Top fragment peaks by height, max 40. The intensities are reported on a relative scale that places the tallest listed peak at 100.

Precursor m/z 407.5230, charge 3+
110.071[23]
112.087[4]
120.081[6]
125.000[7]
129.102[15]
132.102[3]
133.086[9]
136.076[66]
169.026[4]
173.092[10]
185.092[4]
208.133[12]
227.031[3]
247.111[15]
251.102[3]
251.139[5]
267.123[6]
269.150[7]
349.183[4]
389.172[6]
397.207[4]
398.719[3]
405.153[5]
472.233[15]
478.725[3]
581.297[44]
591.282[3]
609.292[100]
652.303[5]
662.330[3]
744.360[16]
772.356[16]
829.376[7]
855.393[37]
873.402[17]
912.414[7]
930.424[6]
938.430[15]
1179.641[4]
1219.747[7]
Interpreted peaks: 247.111 = y2, 472.233 = b4, 609.292 = b5, 772.356 = b6, 873.402 = b7, 591.282 = b5-H2O, 855.393 = b7-H2O, 478.725 = b8-H2O^2, 581.297 = a5, 744.360 = a6, 110.071 = imm H, 112.087 = imm R-NH3, 136.076 = imm Y
First choice: RPMSHYTTPM
Confidence: firm, 99%
Alternatives: -
Elemental formula: C52H81N15O15S2; Error: -0.5 ppm; Backbone bonds with an ion: 5 of 9

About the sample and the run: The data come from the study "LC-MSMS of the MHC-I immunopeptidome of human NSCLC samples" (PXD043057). Material from Homo sapiens was analysed. Conditions of this sample: material: lung tumor tissue; clinical group: non-small cell lung carcinoma; extract: MHC class I immunoprecipitation (W6/32), eluted peptides. The peptides were measured without protease digestion. Source instrument: orbitrap.